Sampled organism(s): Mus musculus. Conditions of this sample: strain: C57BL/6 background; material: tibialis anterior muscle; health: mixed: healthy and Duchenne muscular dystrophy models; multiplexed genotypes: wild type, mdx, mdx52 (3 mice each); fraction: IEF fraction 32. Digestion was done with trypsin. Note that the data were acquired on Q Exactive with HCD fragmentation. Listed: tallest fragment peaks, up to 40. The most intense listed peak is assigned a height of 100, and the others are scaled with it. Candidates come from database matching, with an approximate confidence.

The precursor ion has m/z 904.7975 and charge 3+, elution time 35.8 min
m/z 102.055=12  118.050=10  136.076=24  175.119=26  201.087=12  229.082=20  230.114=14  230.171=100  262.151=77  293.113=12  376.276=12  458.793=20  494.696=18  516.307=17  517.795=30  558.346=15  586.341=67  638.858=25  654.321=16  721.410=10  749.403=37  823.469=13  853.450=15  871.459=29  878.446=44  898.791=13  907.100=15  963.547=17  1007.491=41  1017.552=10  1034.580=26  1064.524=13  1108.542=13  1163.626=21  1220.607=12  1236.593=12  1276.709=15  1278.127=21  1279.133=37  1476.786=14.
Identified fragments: {"y1 +R": 175.119, "y2 +S": 262.151, "y6": 963.547, "y7 +A": 1034.580, "y7^2": 517.795, "y8 +E": 1163.626, "y9 +L": 1276.709, "y9^2": 638.858, "y11 +AE": 1476.786, "y13^2 +TQ": 853.450, "b2 +[TMT6plex]-QK[Succinyl]": 586.341, "b3 +Y": 749.403, "b4 +E": 878.446, "b5 +E": 1007.491, "b6 +T": 1108.542, "b7 +Q": 1236.593, "b8^2 +A": 654.321, "y7-NH3": 1017.552, "a2": 558.346, "a3": 721.410, "precursor-H2O^3": 898.791, "int(AE)": 201.087, "int(TQ)": 230.114, "int(YE)": 293.113, "imm. E": 102.055, "imm. Y": 136.076, "whole tag": 230.171}
Rank 1: [TMT6plex]-QK[Succinyl]YEETQAELEASQK[TMT6plex]ESR (90%)
Mods: a TMT 6/10/11-plex tag on the N-terminus, succinylation on K2 and a TMT 6/10/11-plex tag on K15 | Theoretical neutral mass: 2711.3656 Da | Mass error: +1.9 ppm | Cleavages seen: 13 of 17 | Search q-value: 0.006 | Source protein: Myosin-4 (Myh4, Q5SX39) | Taxon: Mus musculus | Precursor neutral mass: 2711.371 Da | Residues the ladder does not order: Q1-K2, S13-E16